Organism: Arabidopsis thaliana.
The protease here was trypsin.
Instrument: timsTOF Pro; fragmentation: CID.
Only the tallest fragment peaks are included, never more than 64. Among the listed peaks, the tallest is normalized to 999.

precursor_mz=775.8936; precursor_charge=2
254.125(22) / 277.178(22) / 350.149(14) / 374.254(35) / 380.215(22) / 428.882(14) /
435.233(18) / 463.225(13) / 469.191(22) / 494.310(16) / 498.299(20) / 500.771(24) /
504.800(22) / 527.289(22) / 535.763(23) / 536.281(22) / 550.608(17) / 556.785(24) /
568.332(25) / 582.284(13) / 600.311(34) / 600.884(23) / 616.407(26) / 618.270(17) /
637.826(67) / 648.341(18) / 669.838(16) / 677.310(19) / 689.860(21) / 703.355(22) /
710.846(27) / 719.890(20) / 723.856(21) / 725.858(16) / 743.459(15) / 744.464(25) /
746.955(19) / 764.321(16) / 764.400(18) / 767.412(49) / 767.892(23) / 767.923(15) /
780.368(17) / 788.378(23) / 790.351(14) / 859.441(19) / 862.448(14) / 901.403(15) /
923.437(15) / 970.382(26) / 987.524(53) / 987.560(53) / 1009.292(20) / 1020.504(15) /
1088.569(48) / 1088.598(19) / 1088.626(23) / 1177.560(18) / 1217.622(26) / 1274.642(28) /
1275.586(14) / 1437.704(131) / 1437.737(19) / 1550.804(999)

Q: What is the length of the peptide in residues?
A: 13 residues.

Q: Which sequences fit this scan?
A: IYGETDEVNRVQK
Estimated confidence: confident

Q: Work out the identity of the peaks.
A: y6+ (743.46) | y8+ (987.52) | y9+ (1088.57) | y10+ (1217.62) | y11+ (1274.64) | y11++ (637.83) | y12+ (1437.70) | b4+ (463.23) | b10+ (1177.56) | y9-NH3++ (536.28) | y10-H2O++ (600.31) | y12-NH3++ (710.85)

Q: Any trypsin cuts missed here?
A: Number missed: 1, directly after R10.

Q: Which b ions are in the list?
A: b4 and b10.